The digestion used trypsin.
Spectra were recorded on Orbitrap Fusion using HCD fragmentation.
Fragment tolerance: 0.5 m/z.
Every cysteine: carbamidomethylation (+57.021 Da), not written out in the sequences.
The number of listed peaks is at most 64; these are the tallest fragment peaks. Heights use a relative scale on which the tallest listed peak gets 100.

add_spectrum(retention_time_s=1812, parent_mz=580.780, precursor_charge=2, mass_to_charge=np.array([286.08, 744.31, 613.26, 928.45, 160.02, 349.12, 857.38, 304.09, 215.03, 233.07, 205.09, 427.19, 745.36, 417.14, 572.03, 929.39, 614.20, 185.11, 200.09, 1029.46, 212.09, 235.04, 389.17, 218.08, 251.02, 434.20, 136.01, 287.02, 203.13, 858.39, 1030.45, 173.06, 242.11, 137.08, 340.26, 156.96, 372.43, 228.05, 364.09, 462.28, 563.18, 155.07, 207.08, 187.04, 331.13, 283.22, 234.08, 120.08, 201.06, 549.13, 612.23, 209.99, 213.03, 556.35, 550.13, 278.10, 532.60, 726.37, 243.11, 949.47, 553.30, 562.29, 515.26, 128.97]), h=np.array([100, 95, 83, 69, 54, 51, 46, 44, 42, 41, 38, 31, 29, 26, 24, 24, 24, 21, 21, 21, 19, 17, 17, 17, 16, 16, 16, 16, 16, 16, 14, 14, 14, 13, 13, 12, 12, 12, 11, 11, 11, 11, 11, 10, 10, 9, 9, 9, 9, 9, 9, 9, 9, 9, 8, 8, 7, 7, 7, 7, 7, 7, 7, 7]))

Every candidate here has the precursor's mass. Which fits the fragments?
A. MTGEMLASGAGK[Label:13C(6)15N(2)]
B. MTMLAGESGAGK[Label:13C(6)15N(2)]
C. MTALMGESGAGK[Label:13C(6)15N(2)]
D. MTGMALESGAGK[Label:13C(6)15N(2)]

C fits best. Series b and y, matched ions: 11 for A, 13 for B, 17 for C and 11 for D.

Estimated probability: 99%
Ions assigned:
155.07  y1
205.09  a2
212.09  y2
215.03  b2-H2O
233.07  b2
283.22  y3
286.08  b3-H2O
304.09  b3
340.26  y4
389.17  a4
417.14  b4
427.19  y5
515.26  y11²⁺
556.35  y6
572.03  prec-H2O²⁺
613.26  y7
614.20  y7 13C
726.37  y8-H2O
744.31  y8
745.36  y8 13C
857.38  y9
858.39  y9 13C
928.45  y10
929.39  y10 13C
949.47  b10
1029.46  y11
1030.45  y11 13C